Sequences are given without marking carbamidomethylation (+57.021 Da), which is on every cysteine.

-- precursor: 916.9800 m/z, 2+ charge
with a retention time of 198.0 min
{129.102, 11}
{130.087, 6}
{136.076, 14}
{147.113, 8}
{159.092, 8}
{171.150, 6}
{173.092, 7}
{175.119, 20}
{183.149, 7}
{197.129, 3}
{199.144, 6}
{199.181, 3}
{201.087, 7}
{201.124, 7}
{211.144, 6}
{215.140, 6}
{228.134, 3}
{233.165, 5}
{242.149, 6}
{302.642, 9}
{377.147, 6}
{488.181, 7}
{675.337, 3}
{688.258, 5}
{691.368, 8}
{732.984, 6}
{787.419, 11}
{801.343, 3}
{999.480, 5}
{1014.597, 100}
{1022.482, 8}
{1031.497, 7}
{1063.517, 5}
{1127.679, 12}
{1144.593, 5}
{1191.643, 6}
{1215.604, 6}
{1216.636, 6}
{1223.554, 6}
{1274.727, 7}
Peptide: AEQNDFIPLLSTVTGAR at M+1
Reliability: 0.45
Lower-ranked matches: AEQN[Deamidated]DFIPLLSTVTGAR [0.30]; AEQ[Deamidated]NDFIPLLSTVTGAR [0.15]
Protein: Epithelial sodium channel subunit alpha (SCNN1A, P37088)
Organism: Homo sapiens
Ions assigned (best match): a2 173.092, y1 175.119, internal IP-CO 183.149, b2 201.087, internal LS 201.124, internal IP 211.144, internal NDF 377.147, b6-NH3 688.258, y7 691.368, b7-NH3 801.343, y10 1014.597, y11 1127.679

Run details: Sample source (organism): Homo sapiens. The sample: strain: OVISE; material: cultured cells; genotype: ARID1A mutant with tet-inducible wild-type ARID1A; treatment: vehicle (DMSO); time: 96 h; medium: RPMI 1640 with 10% fetal calf serum. The digest was prepared with trypsin. Ions fragmented via HCD.